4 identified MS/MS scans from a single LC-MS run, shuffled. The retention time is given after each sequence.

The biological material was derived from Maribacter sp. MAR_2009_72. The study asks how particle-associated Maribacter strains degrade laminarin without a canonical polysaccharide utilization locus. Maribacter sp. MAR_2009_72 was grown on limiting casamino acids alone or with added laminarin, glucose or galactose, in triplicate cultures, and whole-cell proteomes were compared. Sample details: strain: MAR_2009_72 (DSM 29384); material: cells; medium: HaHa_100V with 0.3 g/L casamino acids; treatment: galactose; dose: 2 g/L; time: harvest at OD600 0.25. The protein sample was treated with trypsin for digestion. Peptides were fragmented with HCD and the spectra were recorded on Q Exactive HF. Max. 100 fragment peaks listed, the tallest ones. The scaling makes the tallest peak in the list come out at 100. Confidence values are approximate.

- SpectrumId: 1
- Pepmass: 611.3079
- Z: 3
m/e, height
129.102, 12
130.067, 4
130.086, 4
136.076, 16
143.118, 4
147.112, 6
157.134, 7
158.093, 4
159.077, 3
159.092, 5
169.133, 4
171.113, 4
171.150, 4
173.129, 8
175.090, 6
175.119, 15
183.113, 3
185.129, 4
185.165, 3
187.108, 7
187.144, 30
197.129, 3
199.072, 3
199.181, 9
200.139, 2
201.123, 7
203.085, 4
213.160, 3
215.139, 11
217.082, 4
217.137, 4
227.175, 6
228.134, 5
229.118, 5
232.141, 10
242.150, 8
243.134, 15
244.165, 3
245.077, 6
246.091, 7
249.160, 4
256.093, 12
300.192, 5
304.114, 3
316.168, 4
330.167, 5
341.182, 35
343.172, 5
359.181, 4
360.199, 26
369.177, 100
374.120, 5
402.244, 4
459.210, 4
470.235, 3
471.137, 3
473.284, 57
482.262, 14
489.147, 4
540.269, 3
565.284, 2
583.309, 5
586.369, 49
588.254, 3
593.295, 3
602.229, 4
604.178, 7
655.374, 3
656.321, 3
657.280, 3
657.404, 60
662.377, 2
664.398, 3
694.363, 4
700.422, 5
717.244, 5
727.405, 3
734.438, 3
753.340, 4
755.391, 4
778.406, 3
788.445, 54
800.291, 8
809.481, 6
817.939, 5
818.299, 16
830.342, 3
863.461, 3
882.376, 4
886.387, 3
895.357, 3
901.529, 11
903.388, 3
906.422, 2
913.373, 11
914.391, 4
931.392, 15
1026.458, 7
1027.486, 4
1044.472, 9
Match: TLDEEDDLLMALIQGR, 99%
Assigned peaks:
157.134	int. AL-CO
158.093	y_1-NH3+
175.090	int. MA-CO
175.119	y_1+
185.129	int. AL
187.144	a_2+
197.129	b_2-H2O+
199.181	int. LL-CO
201.123	int. LD-CO
203.085	int. MA
215.139	b_2+
217.082	int. DE-CO
227.175	int. LL
229.118	int. LD
232.141	y_2+
242.150	int. IQ
245.077	int. DE
316.168	int. LMA
330.167	b_3+
343.172	y_3-NH3+
360.199	y_3+
374.120	int. DEE
459.210	b_4+
473.284	y_4+
489.147	int. DEED
586.369	y_5+
588.254	b_5+
657.404	y_6+
788.445	y_7+
800.291	b_7-H2O+
818.299	b_7+
901.529	y_8+
903.388	a_8+
913.373	b_8-H2O+
931.392	b_8+
1026.458	b_9-H2O+
1044.472	b_9+
RT (min): 81.9

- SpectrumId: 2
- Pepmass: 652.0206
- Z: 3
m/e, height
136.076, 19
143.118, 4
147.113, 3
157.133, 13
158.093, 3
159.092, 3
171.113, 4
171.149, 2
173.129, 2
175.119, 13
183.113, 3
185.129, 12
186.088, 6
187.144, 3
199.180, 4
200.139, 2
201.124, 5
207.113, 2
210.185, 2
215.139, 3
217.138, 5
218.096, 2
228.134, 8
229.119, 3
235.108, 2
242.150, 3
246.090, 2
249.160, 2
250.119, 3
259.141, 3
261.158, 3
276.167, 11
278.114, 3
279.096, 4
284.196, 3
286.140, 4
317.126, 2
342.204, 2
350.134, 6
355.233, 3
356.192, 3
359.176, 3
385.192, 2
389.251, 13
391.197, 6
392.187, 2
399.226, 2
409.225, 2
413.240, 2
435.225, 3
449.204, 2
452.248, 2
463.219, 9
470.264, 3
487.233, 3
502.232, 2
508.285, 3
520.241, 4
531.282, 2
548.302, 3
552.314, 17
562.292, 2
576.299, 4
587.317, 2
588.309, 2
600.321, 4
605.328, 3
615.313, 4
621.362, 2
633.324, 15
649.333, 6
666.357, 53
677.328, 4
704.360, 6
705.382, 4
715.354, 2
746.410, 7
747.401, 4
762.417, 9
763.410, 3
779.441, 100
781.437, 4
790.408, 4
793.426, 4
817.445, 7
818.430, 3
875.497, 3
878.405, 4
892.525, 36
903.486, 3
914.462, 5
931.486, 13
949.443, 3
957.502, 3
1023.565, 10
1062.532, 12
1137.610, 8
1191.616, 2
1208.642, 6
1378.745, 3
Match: IAYDIGLANMILNYITR, 99%
Assigned peaks:
136.076	imm(Y)
143.118	int. IG-CO
157.133	a_2+
158.093	y_1-NH3+
171.113	int. IG
175.119	y_1+
185.129	b_2+
186.088	int. AN
187.144	int. IT-CO
200.139	int. LN-CO
201.124	int. DI-CO
207.113	int. AY-CO
215.139	int. IT
218.096	int. NM-CO
228.134	int. LN
229.119	int. DI
235.108	int. AY
242.150	int. GLA
246.090	int. NM
250.119	int. NY-CO
259.141	y_2-NH3+
276.167	y_2+
278.114	int. NY
279.096	int. YD
284.196	int. IGL
286.140	int. DIG
317.126	int. ANM
350.134	int. AYD
355.233	int. IGLA
356.192	int. GLAN
359.176	int. NMI
389.251	y_3+
391.197	int. LNY
399.226	int. DIGL
435.225	a_4+
449.204	int. YDIG
463.219	b_4+
552.314	y_4+
576.299	b_5+
605.328	a_6+
615.313	b_6-H2O+
633.324	b_6+
649.333	y_5-NH3+
666.357	y_5+
746.410	b_7+
762.417	y_6-NH3+
779.441	y_6+
817.445	b_8+
875.497	y_7-NH3+
892.525	y_7+
914.462	b_9-NH3+
931.486	b_9+
1023.565	y_8+
1062.532	b_10+
1137.610	y_9+
1191.616	y_10-NH3+
1208.642	y_10+
1378.745	y_12+
RT (min): 83.1

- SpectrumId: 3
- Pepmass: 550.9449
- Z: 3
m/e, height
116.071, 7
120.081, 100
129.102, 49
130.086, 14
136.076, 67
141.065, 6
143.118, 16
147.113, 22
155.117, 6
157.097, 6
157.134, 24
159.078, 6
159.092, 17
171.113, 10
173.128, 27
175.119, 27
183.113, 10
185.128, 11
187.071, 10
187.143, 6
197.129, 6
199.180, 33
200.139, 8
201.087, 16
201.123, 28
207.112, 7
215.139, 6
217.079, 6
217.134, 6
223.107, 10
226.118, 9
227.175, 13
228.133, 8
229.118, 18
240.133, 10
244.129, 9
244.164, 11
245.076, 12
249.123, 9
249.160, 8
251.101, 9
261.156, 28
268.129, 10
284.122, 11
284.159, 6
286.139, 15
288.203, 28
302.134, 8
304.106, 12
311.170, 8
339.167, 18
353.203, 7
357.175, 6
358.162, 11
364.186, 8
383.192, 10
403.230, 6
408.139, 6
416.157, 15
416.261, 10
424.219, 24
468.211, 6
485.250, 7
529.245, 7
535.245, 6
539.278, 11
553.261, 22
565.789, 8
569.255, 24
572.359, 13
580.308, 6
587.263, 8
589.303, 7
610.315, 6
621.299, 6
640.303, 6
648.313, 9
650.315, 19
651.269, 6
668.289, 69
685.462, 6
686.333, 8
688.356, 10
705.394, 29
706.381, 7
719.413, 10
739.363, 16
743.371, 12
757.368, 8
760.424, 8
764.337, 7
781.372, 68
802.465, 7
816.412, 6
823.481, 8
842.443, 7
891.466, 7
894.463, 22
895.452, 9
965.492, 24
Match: EGVAETVAILDEYNK, 99%
Assigned peaks:
129.102	y_1-H2O+
130.086	y_1-NH3+
136.076	imm(Y)
147.113	y_1+
159.078	a_2+
187.071	b_2+
228.133	int. GVA
244.129	y_2-NH3+
261.156	y_2+
268.129	b_3-H2O+
284.122	int. AET-H2O
286.139	b_3+
302.134	int. AET
339.167	b_4-H2O+
357.175	b_4+
358.162	int. LDE
408.139	int. DEY
424.219	y_3+
468.211	b_5-H2O+
535.245	y_4-H2O+
553.261	y_4+
569.255	b_6-H2O+
587.263	b_6+
651.269	y_5-NH3+
668.289	y_5+
686.333	b_7+
739.363	b_8-H2O+
757.368	b_8+
764.337	y_6-NH3+
781.372	y_6+
894.463	y_7+
965.492	y_8+
RT (min): 64.5

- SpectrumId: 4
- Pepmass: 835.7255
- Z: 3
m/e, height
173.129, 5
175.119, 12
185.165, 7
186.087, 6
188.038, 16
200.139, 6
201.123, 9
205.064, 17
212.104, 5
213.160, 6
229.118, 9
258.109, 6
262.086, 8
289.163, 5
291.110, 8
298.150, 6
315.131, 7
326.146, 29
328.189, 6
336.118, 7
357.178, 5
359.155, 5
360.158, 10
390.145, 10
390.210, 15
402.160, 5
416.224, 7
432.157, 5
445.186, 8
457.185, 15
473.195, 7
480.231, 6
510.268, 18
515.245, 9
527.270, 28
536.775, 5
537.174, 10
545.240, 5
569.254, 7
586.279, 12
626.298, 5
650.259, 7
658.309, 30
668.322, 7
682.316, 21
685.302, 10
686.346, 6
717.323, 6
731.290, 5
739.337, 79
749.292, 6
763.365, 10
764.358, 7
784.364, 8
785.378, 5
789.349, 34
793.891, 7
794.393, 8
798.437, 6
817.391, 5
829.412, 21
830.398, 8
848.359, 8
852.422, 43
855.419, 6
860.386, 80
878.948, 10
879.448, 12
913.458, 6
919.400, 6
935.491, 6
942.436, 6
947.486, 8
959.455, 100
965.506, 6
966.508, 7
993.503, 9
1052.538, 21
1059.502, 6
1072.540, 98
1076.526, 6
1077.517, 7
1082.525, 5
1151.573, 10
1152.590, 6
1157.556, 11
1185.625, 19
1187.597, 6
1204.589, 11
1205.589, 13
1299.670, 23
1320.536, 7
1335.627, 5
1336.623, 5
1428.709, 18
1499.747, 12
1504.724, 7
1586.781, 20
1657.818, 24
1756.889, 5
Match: GM[Oxidation]GGAMDLVASAENIIVAMMHTNR, 99%
Assigned peaks:
175.119	y_1+
185.165	int. LV-CO
186.087	int. GGA
201.123	int. DL-CO
205.064	b_2+
213.160	int. LV
229.118	int. DL
262.086	b_3+
289.163	y_2+
315.131	int. AEN
326.146	b_5-CH4SO+
328.189	int. DLV
357.178	int. ENI
359.155	int. ASAE
360.158	int. MDL
390.145	b_5+
390.210	y_3+
402.160	int. SAEN
457.185	b_6-CH4SO+
480.231	y_8++
527.270	y_4+
536.775	y_9++
658.309	y_5+
685.302	b_8-CH4SO+
731.290	b_8-H2O+
749.292	b_8+
784.364	b_9-CH4SO+
785.378	y_14-NH3++
789.349	y_6+
793.891	y_14++
794.393	y_14++ M+1
829.412	y_15++
848.359	b_9+
860.386	y_7+
878.948	y_16++
879.448	y_16++ M+1
919.400	b_10+
935.491	y_17++
942.436	y_8-NH3+
959.455	y_8+
1072.540	y_9+
1185.625	y_10+
1299.670	y_11+
1428.709	y_12+
1499.747	y_13+
1586.781	y_14+
1657.818	y_15+
1756.889	y_16+
RT (min): 83.8